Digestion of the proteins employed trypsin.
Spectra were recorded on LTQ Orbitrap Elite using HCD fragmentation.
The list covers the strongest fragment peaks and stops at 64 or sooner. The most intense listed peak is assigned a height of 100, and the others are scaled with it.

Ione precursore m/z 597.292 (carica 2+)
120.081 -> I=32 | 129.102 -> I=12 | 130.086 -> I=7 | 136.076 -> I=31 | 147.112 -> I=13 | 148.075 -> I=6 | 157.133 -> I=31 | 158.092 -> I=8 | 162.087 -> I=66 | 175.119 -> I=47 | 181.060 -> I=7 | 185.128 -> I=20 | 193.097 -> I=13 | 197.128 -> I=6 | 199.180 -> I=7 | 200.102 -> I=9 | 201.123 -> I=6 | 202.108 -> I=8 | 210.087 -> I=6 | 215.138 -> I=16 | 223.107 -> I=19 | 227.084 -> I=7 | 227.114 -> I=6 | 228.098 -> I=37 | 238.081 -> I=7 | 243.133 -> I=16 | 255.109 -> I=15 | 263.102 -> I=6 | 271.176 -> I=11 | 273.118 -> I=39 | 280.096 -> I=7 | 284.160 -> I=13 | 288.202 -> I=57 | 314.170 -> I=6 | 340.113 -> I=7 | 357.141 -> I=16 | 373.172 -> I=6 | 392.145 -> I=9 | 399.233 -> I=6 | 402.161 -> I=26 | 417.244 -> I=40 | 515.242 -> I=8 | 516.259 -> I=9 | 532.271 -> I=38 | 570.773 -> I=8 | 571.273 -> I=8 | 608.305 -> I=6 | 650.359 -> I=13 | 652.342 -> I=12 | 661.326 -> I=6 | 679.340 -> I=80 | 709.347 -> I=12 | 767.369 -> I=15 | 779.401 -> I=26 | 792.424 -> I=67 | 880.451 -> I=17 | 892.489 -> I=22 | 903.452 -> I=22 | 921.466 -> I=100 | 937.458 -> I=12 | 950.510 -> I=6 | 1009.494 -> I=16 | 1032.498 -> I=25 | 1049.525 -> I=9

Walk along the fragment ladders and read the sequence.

The precursor, m/z 597.292 with charge state 2+, has neutral mass 1192.569 Da.

For the y series, read from the C-terminus and start from water plus a proton (19.018):
y1 175.119: +156.101 = R
y2 288.202: +113.083 = L/I
y3 417.244: +129.042 = E
y4 532.271: +115.027 = D
y5 679.340: +147.069 = F
y6 792.424: +113.084 = L/I
y7 921.466: +129.042 = E
y8 1049.525: +128.059 = Q
Interval from the last y ion to the full peptide (MH+): 144.05 = S with the terminal +57.02

b ions, from the N-terminus, starting at a proton (1.007):
b ion 273.118: +272.111 = an unresolved gap
b ion 402.161: +129.043 = E
b ion 515.242: +113.081 = L/I

So the match is (+57.02)-SQELFDEIR, and its mass works out to 1192.572 Da. Note that the steps do not separate L from I.

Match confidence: 90%
Fragment matches: 120.081 imm(F); 158.092 y1-NH3; 175.119 y1; 215.138 int. EL-CO; 243.133 int. EL; 255.109 b2-H2O; 263.102 int. FD; 271.176 y2-NH3; 273.118 b2; 288.202 y2; 392.145 int. FDE; 399.233 y3-H2O; 402.161 b3; 417.244 y3; 515.242 b4; 516.259 y8-H2O^2; 532.271 y4; 661.326 y5-H2O; 679.340 y5; 792.424 y6; 903.452 y7-H2O; 921.466 y7; 1032.498 y8-NH3; 1049.525 y8